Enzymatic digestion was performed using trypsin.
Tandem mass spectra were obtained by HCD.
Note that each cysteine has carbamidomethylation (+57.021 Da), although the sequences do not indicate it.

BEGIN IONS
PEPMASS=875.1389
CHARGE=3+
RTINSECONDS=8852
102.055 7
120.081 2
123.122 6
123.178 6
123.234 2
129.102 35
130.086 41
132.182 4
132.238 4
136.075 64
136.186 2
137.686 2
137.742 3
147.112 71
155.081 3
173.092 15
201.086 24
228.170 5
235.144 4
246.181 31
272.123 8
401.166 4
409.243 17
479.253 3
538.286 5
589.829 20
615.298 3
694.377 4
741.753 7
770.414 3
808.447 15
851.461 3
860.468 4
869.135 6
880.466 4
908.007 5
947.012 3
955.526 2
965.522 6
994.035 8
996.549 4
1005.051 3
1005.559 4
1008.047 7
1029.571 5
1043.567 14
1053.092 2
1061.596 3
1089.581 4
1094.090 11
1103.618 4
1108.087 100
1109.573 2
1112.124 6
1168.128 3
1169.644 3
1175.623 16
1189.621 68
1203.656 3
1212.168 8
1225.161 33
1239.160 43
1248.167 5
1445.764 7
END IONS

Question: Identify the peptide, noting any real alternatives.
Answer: AEAETLVSRVLFEGTRAVGVEYVK
Conf.: 0.99

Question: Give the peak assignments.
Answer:
102.055 imm(E)
120.081 imm(F)
129.102 y1-H2O
130.086 y1-NH3
136.075 imm(Y)
147.112 y1
173.092 a2
201.086 b2
228.170 y2-H2O
246.181 y2
272.123 b3
401.166 b4
409.243 y3
479.253 b9 2+
538.286 y4
589.829 y11 2+
615.298 b6
694.377 y6
808.447 y22 3+
851.461 y23 3+
869.135 p-H2O 3+
880.466 b16 2+
947.012 y17-NH3 2+
955.526 y17 2+
965.522 b18 2+
994.035 b19 2+
996.549 y18-NH3 2+
1005.051 y18 2+
1005.559 y18 2+ isotope
1043.567 b20 2+
1053.092 y19-NH3 2+
1061.596 y19 2+
1103.618 y10-H2O
1108.087 b21 2+
1112.124 y20 2+
1168.128 y21-NH3 2+
1169.644 b11
1189.621 b22 2+
1203.656 y22-NH3 2+
1212.168 y22 2+
1239.160 b23 2+
1445.764 b13